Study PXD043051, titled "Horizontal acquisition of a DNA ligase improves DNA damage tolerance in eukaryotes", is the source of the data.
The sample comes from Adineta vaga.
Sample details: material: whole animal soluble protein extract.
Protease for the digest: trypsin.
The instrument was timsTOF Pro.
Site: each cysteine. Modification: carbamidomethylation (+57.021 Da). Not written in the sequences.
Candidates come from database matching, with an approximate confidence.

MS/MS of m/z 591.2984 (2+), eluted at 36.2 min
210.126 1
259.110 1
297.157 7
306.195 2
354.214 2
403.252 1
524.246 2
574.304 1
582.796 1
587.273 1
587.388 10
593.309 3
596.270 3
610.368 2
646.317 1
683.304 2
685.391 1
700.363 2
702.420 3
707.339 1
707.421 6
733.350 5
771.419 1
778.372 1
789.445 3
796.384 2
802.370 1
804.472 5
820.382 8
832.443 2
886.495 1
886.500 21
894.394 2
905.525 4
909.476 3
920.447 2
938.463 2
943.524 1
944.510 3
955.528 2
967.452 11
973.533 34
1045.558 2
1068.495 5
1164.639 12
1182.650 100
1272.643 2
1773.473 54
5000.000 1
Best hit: ITFSSNDELR 0.90
Calculated mass: 1180.5724 Da
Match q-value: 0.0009
Neutral mass: 1180.582 Da
Order not shown by the fragments: N6-E8, L9-R10
Assigned peaks: y5+ (646.32), y6+ (733.35), y7+ (820.38), y8+ (967.45), y9+ (1068.50), b8+ (894.39), y7-H2O+ (802.37)